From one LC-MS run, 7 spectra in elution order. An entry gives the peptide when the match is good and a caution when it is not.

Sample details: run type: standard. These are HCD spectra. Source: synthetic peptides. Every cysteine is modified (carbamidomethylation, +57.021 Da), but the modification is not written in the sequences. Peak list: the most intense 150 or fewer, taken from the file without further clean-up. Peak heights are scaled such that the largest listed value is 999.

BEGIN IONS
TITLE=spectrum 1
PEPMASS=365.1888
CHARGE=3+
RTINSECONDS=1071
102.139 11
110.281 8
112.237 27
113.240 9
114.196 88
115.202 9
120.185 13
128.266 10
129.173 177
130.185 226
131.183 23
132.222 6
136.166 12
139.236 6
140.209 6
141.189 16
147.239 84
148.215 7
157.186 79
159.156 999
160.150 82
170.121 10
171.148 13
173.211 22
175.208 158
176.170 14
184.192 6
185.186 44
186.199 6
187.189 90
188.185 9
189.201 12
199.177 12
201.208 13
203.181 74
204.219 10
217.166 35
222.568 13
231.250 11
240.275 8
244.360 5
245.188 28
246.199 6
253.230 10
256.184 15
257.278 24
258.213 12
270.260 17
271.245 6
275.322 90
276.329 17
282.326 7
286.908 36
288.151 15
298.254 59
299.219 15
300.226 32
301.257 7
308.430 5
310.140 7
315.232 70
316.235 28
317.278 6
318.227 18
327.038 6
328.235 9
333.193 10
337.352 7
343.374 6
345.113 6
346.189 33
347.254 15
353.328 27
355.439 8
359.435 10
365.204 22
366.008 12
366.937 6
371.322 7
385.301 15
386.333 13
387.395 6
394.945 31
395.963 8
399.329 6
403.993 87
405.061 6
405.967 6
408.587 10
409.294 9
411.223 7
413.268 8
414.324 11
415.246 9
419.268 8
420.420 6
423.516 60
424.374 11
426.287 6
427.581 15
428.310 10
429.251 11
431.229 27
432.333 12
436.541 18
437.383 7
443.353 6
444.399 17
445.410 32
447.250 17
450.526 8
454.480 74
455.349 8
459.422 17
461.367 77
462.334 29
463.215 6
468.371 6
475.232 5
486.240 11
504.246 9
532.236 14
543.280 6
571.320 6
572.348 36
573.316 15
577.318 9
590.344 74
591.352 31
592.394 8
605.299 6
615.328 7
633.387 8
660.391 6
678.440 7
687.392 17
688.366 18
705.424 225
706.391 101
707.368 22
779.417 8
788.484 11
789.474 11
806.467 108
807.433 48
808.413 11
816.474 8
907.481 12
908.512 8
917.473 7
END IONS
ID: SVTTDEWKK, about even
Observed mass: 1092.545 Da
Annotation: 288.151 b3

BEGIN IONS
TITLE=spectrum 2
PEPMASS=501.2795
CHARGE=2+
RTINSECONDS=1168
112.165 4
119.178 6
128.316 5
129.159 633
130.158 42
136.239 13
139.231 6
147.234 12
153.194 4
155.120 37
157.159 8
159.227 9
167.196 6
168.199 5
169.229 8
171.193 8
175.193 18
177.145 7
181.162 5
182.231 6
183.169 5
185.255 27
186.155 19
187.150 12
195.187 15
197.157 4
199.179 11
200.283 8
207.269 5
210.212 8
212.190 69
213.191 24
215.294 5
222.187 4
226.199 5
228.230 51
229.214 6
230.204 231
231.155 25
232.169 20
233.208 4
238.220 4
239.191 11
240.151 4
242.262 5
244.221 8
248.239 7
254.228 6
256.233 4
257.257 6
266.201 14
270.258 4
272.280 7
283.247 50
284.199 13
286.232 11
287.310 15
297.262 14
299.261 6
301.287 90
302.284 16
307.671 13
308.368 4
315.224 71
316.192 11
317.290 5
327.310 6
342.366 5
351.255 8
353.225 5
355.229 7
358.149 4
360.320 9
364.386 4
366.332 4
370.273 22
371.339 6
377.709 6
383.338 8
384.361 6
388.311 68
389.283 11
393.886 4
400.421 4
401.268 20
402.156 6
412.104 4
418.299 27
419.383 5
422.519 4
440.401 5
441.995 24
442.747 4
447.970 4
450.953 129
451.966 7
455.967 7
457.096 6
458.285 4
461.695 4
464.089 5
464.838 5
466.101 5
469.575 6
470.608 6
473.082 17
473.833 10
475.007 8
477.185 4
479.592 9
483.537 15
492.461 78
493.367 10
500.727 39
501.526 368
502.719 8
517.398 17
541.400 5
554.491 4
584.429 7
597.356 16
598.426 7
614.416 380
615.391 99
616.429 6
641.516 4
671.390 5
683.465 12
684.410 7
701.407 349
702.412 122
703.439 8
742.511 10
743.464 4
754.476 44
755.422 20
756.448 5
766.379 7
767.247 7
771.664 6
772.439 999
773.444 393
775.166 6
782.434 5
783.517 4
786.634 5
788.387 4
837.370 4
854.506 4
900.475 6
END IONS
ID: TKASPVWGR, about even
Observed mass: 1000.544 Da
Annotation: 307.671 y5 2+, 377.709 y7-H2O 2+

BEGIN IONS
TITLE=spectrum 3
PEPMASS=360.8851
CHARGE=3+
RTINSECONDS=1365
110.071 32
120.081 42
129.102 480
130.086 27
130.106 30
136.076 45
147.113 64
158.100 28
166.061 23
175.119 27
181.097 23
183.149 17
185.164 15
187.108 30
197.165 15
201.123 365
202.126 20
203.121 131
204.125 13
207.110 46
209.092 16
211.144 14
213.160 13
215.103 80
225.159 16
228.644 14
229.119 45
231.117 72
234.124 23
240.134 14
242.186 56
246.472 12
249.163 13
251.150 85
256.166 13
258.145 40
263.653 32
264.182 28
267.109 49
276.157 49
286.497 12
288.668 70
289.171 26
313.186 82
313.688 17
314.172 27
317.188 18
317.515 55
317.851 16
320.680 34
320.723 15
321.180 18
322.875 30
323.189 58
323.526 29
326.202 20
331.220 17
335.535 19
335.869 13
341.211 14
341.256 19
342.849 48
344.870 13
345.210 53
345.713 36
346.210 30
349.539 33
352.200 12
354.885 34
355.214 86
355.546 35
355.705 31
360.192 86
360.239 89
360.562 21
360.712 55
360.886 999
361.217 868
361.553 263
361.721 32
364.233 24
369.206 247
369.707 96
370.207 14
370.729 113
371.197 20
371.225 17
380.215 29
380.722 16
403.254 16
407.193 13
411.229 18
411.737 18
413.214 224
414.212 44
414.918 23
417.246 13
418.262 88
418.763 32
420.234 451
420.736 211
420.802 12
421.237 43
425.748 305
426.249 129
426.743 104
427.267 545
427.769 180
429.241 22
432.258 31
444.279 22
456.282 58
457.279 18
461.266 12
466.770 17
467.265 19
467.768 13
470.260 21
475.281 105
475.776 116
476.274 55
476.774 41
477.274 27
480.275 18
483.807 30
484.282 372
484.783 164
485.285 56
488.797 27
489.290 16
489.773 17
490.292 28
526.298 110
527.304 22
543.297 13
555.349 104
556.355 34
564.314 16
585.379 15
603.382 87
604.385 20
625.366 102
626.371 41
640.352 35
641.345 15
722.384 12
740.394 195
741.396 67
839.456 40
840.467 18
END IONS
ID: LKVDVIHEK, almost certain
Observed mass: 1079.633 Da | Residues whose order the peaks leave open: none
Annotation: 110.071 imm H, 129.102 y1-H2O, 130.086 y1-NH3, 130.106 y1-H2O iso1, 147.113 y1, 207.110 y3 2+, 225.159 b2-NH3, 228.644 b4 2+, 242.186 b2, 258.145 y2-H2O, 263.653 y4 2+, 276.157 y2, 313.186 y5 2+, 313.688 y5 2+ iso1, 314.172 internal-VDV, 323.189 y8 3+, 323.526 y8 3+ iso1, 341.256 b3, 354.885 precursor-H2O 3+, 360.886 precursor 3+, 361.217 precursor 3+ iso1, 361.553 precursor 3+ iso2, 403.254 b7 2+, 411.229 y7-H2O 2+, 413.214 y3, 420.234 y7 2+, 420.736 y7 2+ iso1, 421.237 y7 2+ iso2, 456.282 b4, 475.281 y8-H2O 2+, 484.282 y8 2+, 484.783 y8 2+ iso1, 485.285 y8 2+ iso2, 526.298 y4, 527.304 y4 iso1, 555.349 b5, 556.355 b5 iso1, 625.366 y5, 626.371 y5 iso1, 722.384 y6-H2O, 740.394 y6, 741.396 y6 iso1, 839.456 y7, 840.467 y7 iso1

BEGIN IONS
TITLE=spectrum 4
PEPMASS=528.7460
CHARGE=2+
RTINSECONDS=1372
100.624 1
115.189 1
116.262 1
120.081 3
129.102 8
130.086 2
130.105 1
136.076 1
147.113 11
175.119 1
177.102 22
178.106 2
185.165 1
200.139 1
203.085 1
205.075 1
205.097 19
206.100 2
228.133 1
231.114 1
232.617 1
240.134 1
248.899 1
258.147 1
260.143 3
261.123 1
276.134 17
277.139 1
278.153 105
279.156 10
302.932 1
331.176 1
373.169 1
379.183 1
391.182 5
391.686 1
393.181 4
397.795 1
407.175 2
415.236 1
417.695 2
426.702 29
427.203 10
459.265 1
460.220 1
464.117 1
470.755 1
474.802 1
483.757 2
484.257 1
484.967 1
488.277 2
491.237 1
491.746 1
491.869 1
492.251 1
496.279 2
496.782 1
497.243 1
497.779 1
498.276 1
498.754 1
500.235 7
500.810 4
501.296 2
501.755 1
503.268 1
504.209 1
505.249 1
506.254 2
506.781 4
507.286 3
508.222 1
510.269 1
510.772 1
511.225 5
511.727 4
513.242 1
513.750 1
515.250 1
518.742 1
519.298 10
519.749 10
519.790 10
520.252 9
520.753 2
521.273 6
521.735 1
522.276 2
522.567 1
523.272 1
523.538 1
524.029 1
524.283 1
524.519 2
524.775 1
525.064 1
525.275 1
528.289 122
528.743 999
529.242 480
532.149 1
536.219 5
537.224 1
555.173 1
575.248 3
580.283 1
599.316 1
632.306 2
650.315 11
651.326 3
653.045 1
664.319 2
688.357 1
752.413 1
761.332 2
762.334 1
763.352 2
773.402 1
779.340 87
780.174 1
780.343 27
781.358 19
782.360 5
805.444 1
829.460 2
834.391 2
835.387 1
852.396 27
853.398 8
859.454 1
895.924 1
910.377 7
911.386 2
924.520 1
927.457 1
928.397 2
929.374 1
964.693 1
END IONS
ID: GFAMEKDMK, almost certain
Observed mass: 1055.477 Da | Residues whose order the peaks leave open: none
Annotation: 120.081 imm F, 129.102 y1-H2O, 130.086 y1-NH3, 130.105 y1-H2O iso1, 147.113 y1, 177.102 a2, 178.106 a2 iso1, 203.085 internal-AM, 205.097 b2, 206.100 b2 iso1, 240.134 internal-EK-H2O, 258.147 internal-EK, 260.143 y2-H2O, 276.134 b3, 277.139 b3 iso1, 278.153 y2, 279.156 y2 iso1, 373.169 internal-EKD, 391.182 y6 2+, 391.686 y6 2+ iso1, 393.181 y3, 407.175 b4, 417.695 y7-H2O 2+, 426.702 y7 2+, 427.203 y7 2+ iso1, 460.220 internal-AMEK, 500.235 y8 2+, 503.268 y4-H2O, 504.209 internal-MEKD, 508.222 a5, 521.273 y4, 522.276 y4 iso1, 528.743 precursor 2+, 529.242 precursor 2+ iso1, 536.219 b5, 537.224 b5 iso1, 632.306 y5-H2O, 650.315 y5, 664.319 b6, 761.332 b7-H2O, 762.334 b7-H2O iso1, 763.352 y6-H2O, 779.340 b7, 780.343 b7 iso1, 781.358 y6, 782.360 y6 iso1, 834.391 y7-H2O, 835.387 y7-H2O iso1, 852.396 y7, 853.398 y7 iso1, 910.377 b8, 911.386 b8 iso1

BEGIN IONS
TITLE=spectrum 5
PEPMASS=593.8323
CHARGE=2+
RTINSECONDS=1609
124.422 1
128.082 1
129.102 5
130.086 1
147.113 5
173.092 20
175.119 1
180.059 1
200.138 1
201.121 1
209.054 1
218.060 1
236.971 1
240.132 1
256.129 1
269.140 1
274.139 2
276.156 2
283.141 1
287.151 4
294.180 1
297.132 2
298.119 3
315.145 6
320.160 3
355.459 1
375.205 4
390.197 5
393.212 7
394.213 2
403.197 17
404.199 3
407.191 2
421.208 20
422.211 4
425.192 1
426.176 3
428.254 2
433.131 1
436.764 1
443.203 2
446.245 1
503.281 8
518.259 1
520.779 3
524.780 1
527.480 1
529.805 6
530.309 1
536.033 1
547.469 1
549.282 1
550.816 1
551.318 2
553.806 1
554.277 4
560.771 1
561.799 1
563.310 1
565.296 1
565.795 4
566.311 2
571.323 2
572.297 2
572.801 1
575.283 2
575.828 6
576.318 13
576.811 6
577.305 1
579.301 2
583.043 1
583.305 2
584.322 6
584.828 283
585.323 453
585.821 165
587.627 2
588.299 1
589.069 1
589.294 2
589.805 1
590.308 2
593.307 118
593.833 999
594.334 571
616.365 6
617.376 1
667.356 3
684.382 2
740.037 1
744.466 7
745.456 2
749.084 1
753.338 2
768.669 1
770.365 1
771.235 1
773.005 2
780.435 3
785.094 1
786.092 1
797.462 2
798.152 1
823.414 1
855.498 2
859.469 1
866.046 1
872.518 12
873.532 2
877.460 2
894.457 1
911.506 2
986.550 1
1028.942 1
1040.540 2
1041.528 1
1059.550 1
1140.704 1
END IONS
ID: QWQKILNEK, almost certain
Observed mass: 1185.650 Da | Residues whose order the peaks leave open: none
Annotation: 129.102 y1-H2O, 130.086 y1-NH3, 147.113 y1, 276.156 y2, 287.151 a2, 297.132 b2-H2O, 298.119 b2-NH3, 315.145 b2, 390.197 y3, 425.192 b3-H2O, 426.176 b3-NH3, 428.254 y7-NH3 2+, 436.764 y7 2+, 443.203 b3, 503.281 y4, 520.779 b8 2+, 529.805 y8 2+, 530.309 y8 2+ iso1, 554.277 b4-NH3, 584.828 precursor-H2O 2+, 585.323 precursor-NH3 2+, 585.821 precursor-NH3 2+ iso1, 593.833 precursor 2+, 594.334 precursor 2+ iso1, 616.365 y5, 667.356 b5-NH3, 684.382 b5, 744.466 y6, 780.435 b6-NH3, 797.462 b6, 855.498 y7-NH3, 872.518 y7, 911.506 b7, 1040.540 b8

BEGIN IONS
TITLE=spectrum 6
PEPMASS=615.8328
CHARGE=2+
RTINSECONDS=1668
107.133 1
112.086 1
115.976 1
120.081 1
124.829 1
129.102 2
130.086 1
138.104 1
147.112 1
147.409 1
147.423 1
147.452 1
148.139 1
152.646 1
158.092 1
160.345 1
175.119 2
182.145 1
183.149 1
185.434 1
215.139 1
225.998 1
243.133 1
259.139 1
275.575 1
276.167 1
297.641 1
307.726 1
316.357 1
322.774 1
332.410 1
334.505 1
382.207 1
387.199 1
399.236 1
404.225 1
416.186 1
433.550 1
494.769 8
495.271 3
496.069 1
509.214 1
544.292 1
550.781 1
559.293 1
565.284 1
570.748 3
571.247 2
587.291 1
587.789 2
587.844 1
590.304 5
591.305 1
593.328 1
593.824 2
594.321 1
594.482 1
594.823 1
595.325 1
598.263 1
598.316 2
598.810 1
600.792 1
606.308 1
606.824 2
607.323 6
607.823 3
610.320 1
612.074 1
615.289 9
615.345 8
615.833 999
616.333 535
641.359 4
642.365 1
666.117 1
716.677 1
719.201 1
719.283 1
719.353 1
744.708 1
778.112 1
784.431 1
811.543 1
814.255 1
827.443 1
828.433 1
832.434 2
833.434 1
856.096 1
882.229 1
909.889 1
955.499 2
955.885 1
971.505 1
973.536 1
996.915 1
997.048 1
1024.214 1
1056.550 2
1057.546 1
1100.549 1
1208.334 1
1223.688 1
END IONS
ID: IERLEWQTR, almost certain
Observed mass: 1229.651 Da | Residues whose order the peaks leave open: none
Annotation: 112.086 imm R-NH3, 158.092 y1-NH3, 175.119 y1, 215.139 a2, 243.133 b2, 259.139 y2-NH3, 276.167 y2, 382.207 b3-NH3, 387.199 y3-NH3, 399.236 b3, 404.225 y3, 494.769 y7 2+, 495.271 y7 2+ iso1, 550.781 y8-NH3 2+, 559.293 y8 2+, 590.304 y4, 591.305 y4 iso1, 606.824 precursor-H2O 2+, 607.323 precursor-NH3 2+, 607.823 precursor-NH3 2+ iso1, 615.833 precursor 2+, 616.333 precursor 2+ iso1, 641.359 b5, 642.365 b5 iso1, 719.353 y5, 827.443 b6, 832.434 y6, 833.434 y6 iso1, 955.499 b7, 971.505 y7-NH3, 1056.550 b8, 1057.546 b8 iso1, 1100.549 y8-NH3

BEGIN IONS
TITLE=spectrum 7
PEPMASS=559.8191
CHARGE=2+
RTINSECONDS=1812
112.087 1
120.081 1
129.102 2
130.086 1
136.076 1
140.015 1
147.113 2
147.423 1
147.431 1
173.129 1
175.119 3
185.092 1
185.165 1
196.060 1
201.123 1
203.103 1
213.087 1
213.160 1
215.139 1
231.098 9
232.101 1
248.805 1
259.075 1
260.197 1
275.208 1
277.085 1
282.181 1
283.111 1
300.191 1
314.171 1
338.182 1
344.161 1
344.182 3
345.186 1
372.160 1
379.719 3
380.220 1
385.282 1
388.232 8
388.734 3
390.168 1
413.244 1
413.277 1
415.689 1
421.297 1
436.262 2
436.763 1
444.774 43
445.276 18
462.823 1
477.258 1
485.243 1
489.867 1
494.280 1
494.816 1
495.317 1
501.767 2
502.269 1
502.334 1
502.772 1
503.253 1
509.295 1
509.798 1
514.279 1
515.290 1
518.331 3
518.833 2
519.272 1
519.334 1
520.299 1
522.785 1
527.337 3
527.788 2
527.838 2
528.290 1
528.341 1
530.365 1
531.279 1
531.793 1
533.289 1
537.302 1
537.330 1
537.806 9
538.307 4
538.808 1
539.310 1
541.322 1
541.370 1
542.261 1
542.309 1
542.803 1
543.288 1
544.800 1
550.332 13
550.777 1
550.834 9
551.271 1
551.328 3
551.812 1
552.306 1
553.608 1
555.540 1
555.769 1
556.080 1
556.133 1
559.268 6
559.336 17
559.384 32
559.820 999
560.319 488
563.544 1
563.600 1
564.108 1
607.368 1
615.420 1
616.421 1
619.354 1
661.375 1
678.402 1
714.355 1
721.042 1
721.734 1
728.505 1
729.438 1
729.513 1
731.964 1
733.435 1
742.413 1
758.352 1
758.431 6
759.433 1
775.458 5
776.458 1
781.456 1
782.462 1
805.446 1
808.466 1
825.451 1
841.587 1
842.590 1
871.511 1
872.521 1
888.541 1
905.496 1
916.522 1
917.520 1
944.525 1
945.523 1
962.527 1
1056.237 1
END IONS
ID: TELPALRYR, almost certain
Observed mass: 1117.624 Da | Residues whose order the peaks leave open: none
Annotation: 112.087 imm R-NH3, 136.076 imm Y, 175.119 y1, 203.103 a2, 213.087 b2-H2O, 231.098 b2, 232.101 b2 iso1, 282.181 internal-LPA, 338.182 y2, 344.182 b3, 345.186 b3 iso1, 379.719 y6-NH3 2+, 380.220 y6-NH3 2+ iso1, 388.232 y6 2+, 388.734 y6 2+ iso1, 436.262 y7-NH3 2+, 436.763 y7-NH3 2+ iso1, 444.774 y7 2+, 445.276 y7 2+ iso1, 477.258 y3-NH3, 494.280 y3, 509.295 y8 2+, 509.798 y8 2+ iso1, 559.820 precursor 2+, 560.319 precursor 2+ iso1, 607.368 y4, 661.375 y5-NH3, 678.402 y5, 758.431 y6-NH3, 759.433 y6-NH3 iso1, 775.458 y6, 776.458 y6 iso1, 781.456 b7, 782.462 b7 iso1, 871.511 y7-NH3, 872.521 y7-NH3 iso1, 888.541 y7, 916.522 a8, 917.520 a8 iso1, 944.525 b8, 945.523 b8 iso1